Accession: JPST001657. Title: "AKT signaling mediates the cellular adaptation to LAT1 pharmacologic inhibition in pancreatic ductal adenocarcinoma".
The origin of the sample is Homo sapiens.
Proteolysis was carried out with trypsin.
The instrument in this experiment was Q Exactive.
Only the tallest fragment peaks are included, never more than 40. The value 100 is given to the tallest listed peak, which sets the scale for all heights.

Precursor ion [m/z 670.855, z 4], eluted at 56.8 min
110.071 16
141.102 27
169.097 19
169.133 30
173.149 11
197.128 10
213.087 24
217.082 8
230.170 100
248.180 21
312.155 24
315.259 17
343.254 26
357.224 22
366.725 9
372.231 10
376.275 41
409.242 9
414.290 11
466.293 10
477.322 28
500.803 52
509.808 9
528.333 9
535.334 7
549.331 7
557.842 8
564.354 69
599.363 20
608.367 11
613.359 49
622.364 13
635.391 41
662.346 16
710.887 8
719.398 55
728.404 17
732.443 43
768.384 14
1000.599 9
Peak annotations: 141.102 is internal PA-CO; 169.097 is internal PA; 169.133 is internal PV-CO; 197.128 is internal PV; 213.087 is internal PD; 217.082 is internal DT; 230.170 is cleaved tag; 312.155 is internal DPV; 315.259 is a1+; 343.254 is b1+; 366.725 is y5++; 376.275 is y1+; 414.290 is b2+; 466.293 is b4++; 477.322 is y2+; 500.803 is b5-H3PO4++; 549.331 is b6-H3PO4++; 564.354 is y3+; 613.359 is b7-H3PO4++; 635.391 is y4+; 662.346 is b7++; 719.398 is b9-H3PO4++; 732.443 is y5+; 768.384 is b9++; 1000.599 is b5-H3PO4+
Interpretation: [TMT6plex]-IAC[Carbamidomethyl]K[TMT6plex]S[Phospho]PQPDPVDTPASTK[TMT6plex] isolated at M+1
Est. probability: 99%
Chemical formula: C105[13C]12H195N25[15N]3O38PS | Theoretical neutral mass: 2678.3959 Da | Backbone bonds with an ion: 10 of 17 | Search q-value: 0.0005 | Protein match: Proliferation marker protein Ki-67 (MKI67, P46013)